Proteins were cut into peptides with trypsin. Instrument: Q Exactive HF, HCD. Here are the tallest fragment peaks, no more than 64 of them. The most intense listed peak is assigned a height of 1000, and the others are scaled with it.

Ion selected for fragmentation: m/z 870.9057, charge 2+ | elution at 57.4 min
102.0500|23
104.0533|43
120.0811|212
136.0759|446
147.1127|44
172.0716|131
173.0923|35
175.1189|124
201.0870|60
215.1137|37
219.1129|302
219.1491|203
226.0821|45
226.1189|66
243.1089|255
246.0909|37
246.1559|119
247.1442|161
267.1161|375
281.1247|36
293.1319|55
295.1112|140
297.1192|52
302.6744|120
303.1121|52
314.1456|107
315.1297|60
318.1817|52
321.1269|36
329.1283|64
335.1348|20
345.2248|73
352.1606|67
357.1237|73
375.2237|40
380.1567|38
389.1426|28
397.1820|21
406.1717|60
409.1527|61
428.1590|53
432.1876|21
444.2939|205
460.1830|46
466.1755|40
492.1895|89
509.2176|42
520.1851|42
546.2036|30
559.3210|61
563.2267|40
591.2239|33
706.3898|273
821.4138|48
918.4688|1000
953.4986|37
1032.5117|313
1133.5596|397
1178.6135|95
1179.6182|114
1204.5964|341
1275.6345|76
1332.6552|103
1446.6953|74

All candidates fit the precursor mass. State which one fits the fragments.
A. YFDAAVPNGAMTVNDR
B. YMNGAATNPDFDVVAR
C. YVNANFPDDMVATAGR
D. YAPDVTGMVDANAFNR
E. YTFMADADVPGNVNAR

B
Counting the matched b and y ions gives 1 for A, 17 for B, 1 for C, 1 for D and 2 for E.

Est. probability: 99%
Fragment ions: 104.05 M immonium, 120.08 F immonium, 136.08 Y immonium, 172.07 internal-NG, 173.09 internal-AT, 175.12 y1, 243.11 internal-NGA, 246.09 internal-MN, 246.16 y2, 267.12 a2, 295.11 b2, 303.11 internal-MNG, 314.15 internal-NGAA, 345.22 y3, 409.15 b3, 444.29 y4, 466.18 b4, 520.19 b5-NH3, 559.32 y5, 591.22 b6-NH3, 706.39 y6, 821.41 y7, 918.47 y8, 1032.51 y9, 1133.56 y10, 1204.60 y11, 1275.63 y12, 1332.66 y13, 1446.70 y14